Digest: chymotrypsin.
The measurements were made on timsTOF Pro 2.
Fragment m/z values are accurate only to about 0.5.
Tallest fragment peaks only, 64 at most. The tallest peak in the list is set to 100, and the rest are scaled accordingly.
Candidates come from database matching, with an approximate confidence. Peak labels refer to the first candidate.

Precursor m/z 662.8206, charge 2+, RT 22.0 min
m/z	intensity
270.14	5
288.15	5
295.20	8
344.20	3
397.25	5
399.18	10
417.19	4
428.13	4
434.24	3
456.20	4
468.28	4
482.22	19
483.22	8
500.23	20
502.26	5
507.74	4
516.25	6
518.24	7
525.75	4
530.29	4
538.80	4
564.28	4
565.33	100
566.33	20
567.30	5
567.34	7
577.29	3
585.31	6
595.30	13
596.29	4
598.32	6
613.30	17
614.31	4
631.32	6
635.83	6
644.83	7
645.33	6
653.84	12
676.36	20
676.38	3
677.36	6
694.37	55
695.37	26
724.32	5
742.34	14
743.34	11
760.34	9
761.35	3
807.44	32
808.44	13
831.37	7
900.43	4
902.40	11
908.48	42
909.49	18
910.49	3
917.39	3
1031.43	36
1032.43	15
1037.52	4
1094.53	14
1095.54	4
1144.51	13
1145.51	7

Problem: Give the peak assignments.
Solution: 397.25 -> y4, 468.28 -> y5 +A, 565.33 -> y6 +P, 694.37 -> y7 +E, 807.44 -> y8 +L, 908.48 -> y9 +T, 1037.52 -> y10 +E, 1094.53 -> y11 +G, 598.32 -> y12^2+ +T, 288.15 -> b3 +ETG, 417.19 -> b4 +E, 518.24 -> b5 +T, 631.32 -> b6 +L, 760.34 -> b7 +E, 676.36 -> y7-H2O, 270.14 -> b3-H2O, 399.18 -> b4-H2O, 500.23 -> b5-H2O, 613.30 -> b6-H2O, 742.34 -> b7-H2O, 900.43 -> a9, 653.84 -> prec-H2O^2+, 566.33 -> y6 13C, 614.31 -> b6-H2O 13C, 695.37 -> y7 13C, 761.35 -> b7 13C, 808.44 -> y8 13C, 909.49 -> y9 13C, 1095.54 -> y11 13C

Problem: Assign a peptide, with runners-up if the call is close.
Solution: ETGETLEPAGAHL
ID confidence: secure